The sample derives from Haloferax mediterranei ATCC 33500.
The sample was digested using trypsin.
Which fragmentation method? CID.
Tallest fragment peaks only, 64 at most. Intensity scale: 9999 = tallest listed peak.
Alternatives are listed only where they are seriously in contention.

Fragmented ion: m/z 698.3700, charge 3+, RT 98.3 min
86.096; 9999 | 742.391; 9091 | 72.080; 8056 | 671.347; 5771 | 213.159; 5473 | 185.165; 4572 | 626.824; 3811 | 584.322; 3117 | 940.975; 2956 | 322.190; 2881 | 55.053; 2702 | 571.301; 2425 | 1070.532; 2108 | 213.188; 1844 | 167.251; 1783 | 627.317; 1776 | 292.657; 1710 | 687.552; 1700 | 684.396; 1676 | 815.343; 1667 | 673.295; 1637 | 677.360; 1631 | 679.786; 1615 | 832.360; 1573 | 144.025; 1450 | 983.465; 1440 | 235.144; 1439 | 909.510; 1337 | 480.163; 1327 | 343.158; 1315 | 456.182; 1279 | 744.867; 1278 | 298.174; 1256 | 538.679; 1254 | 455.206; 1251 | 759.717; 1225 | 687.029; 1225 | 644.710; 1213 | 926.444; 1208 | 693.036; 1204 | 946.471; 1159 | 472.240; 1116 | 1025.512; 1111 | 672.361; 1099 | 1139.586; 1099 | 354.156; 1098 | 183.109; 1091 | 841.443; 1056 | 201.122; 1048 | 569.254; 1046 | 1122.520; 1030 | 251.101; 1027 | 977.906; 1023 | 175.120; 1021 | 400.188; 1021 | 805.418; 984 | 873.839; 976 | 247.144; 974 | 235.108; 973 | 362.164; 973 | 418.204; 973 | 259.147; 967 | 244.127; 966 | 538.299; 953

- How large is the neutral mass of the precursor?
  Applying (m/z − 1.00728) × 3 yields 2092.088 Da.

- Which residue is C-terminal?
  That is arginine (R).

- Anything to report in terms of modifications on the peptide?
  No modification to report.

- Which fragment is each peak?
  72.080 imm. V, 86.096 imm. L/I, 175.120 y(1), 185.165 a(2), 213.159 b(2), 247.144 internal-VF, 251.101 internal-SY, 322.190 y(2), 472.240 internal-DDKL, 569.254 internal-PELDN, 571.301 b(5), 584.322 y(4), 626.824 b(11)(2+), 671.347 y(5), 684.396 b(6), 742.391 y(6), 841.443 y(7), 940.975 y(16)(2+), 1070.532 y(9)

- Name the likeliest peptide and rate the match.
  LVDDKLPELDNVASYVFR
ID confidence: 0.99

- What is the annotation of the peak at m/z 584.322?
  The ion y(4) accounts for m/z 584.322: the last 4 residues (YVFR), charge 1+.